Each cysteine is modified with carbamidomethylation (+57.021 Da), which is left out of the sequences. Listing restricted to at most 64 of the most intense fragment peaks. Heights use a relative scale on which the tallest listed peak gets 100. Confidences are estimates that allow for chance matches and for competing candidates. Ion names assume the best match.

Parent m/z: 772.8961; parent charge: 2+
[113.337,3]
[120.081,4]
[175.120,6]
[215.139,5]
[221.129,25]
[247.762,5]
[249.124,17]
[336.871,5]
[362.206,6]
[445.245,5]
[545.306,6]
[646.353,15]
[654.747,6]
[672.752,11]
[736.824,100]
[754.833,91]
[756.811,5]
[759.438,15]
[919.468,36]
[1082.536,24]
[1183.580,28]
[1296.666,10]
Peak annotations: y_1 175.120, y_5 545.306, y_6 646.353, y_7 759.438, y_8 919.468, y_9 1082.536, y_10 1183.580, y_11 1296.666, b_2 249.124, b_3 362.206, b_4-H2O 445.245, a_2 221.129, internal-LT 215.139, imm. F 120.081
Putative peptide: TFLTYCLTGDVVR (confidence 0.99)
Calculated monoisotopic mass: 1543.7705 Da; Precursor mass error: +4.6 ppm; Intensity explained: 47%; Residues the ladder does not order: T1-F2, G9-V12

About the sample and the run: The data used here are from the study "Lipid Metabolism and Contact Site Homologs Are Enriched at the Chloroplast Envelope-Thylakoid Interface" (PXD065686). The analysed material came from Lathyrus oleraceus. Conditions of this sample: material: chloroplast membrane fraction; extract: sucrose gradient membrane fraction, in-gel tryptic digest. Proteins were digested with trypsin. Data were collected on Orbitrap Eclipse.